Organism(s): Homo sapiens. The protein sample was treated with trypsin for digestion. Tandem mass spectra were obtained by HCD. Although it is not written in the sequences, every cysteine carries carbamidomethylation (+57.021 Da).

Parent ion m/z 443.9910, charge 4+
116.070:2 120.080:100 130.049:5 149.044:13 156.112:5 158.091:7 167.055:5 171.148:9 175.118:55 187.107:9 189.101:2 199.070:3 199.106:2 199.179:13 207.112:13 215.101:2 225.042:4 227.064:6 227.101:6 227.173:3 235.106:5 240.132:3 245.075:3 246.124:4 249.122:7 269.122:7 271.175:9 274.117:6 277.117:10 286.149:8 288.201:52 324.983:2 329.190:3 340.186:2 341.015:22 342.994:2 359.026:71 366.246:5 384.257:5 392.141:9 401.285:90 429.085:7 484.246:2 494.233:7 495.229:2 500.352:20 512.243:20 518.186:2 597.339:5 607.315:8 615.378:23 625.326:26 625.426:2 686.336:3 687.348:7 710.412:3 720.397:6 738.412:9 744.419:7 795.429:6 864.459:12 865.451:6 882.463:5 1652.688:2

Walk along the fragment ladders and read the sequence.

Precursor m/z = 443.9910, charge = 4+, neutral mass = 1771.935 Da.

y-ion ladder, read starting at the C-terminus, from H2O plus a proton (19.018):
y1 175.118: +156.100 = R
y2 288.201: +113.083 = L/I
y3 401.285: +113.084 = L/I
y4 500.352: +99.067 = V
y5 615.378: +115.026 = D
y6 744.419: +129.041 = E
Difference between MH+ and the last y ion: 1028.52 = an unresolved gap

From a start of one proton (1.007), the b ions read from the N-terminal end:
b2 286.149: +285.142 = a gap, perhaps E + R, or V + W
b4 512.243: +226.094 = a gap, perhaps E + P
b5 625.326: +113.083 = L/I
b6 738.412: +113.086 = L/I
b7 795.429: +57.017 = G
b8 882.463: +87.034 = S

Given the precursor mass, the b ion at 882.463 and the y ion at 744.419 break bonds that are 147.07 apart: F

Putting the steps together: <285.142><226.094>LLGSFEDVLLR. This is not a full sequence. Read L as L or I.

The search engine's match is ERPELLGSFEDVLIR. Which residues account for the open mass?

285.142 Da is ER, whose residues add up to 285.144.
226.094 Da is PE, whose residues add up to 226.095.
Calculated mass 1771.947 Da; observed 1771.935 Da.

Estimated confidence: confident
What each peak is:
120.08	imm F
158.09	y1-NH3
175.12	y1
187.11	int(DV-CO)
199.11	int(PE-CO)
199.18	int(LL-CO)
207.11	int(SF-CO)
215.10	int(DV)
227.06	int(ED-H2O)
227.10	int(PE)
227.17	int(LL)
235.11	int(SF)
245.08	int(ED)
249.12	int(FE-CO)
269.12	b2-NH3
271.18	y2-NH3
277.12	int(FE)
286.15	b2
288.20	y2
340.19	int(PEL)
384.26	y3-NH3
392.14	int(FED)
401.29	y3
484.25	a4
494.23	b4-H2O
500.35	y4
512.24	b4
607.32	b5-H2O
615.38	y5
625.33	b5
710.41	a6
720.40	b6-H2O
738.41	b6
744.42	y6
795.43	b7
864.46	b8-H2O
882.46	b8